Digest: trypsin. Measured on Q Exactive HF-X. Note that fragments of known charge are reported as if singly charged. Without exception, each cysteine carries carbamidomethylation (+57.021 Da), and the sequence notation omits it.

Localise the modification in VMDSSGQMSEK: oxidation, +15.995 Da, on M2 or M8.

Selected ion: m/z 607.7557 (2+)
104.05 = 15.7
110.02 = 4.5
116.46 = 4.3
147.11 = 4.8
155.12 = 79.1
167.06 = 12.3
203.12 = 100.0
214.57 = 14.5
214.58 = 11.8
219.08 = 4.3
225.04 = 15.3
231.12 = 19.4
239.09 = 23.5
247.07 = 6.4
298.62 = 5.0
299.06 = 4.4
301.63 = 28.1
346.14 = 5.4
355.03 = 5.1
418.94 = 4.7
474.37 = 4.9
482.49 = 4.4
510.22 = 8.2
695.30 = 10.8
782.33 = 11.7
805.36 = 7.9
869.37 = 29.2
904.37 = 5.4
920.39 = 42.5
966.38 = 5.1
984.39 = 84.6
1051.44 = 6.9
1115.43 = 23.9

The modification sits at M8, so the peptide is VMDSSGQM[+15.9949]SEK. Judged by b2 at 231.12, y8 at 869.37 and y9 at 984.39, the fit is to M8 and not to M2.

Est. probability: 0.99
Peaks accounted for: imm. M 104.05, y1 147.11, a2 203.12, int MD-CO 219.08, b2 231.12, int MD 247.07, b3 346.14, y4 510.22, y6 695.30, y7 782.33, y8-CH4SO 805.36, y8 869.37, y9-CH4SO 920.39, y9-H2O 966.38, y9 984.39, y10-CH4SO 1051.44, y10 1115.43